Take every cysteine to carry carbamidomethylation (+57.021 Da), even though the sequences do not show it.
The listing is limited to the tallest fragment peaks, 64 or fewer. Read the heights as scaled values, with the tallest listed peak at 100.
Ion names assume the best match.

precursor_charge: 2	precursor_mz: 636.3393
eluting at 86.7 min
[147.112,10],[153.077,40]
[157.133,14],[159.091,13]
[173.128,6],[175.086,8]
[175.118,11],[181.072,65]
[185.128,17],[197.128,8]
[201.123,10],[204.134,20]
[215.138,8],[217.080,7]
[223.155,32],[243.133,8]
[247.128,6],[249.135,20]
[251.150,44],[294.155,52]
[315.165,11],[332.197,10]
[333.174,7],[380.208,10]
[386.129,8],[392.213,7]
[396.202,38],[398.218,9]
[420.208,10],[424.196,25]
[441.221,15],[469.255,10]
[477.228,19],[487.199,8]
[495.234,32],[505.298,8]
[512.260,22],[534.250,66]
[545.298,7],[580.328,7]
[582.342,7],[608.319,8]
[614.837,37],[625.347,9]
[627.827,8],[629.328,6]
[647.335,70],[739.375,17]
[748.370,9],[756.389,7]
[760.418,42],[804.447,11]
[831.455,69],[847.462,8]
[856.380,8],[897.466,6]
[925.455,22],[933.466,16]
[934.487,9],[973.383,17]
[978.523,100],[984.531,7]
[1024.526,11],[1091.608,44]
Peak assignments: y1 +K = 147.112; y2 +G = 204.134; y3 +E = 333.174; y4 +S = 420.208; y5 +G = 477.228; y6 +G = 534.250; y7 +L = 647.335; y8 +I = 760.418; y9 +A = 831.455; y10 +F = 978.523; y11 +L = 1091.608; b1 +[Carbamyl]-H = 181.072; b2 +L = 294.155; b3 +F = 441.221; b4 +A = 512.260; b5 +I = 625.347; y3-H2O = 315.165; y7-H2O = 629.328; a1 = 153.077; precursor-NH3++ = 627.827; int. AI-CO = 157.133; int. AI = 185.128; int. SE = 217.080; int. LFA = 332.197
Call: [Carbamyl]-HLFAILGGSEGK [99%]
PTMs: carbamylation on the N-terminus
Elemental formula: C57H90N16O17
Monoisotopic mass: 1270.6670 Da
Precursor mass error: -2.3 ppm
Organism: Homo sapiens
Observed mass: 1270.664 Da
Order not fixed by the main ion series: none

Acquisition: The sample was taken from Homo sapiens. Recorded for this sample: strain: NB4; material: cells; medium: RPMI-1640; method: label-free nanoLC-MS/MS, Q Exactive, Top10 HCD. Cleaved with trypsin. Fragmentation used: HCD.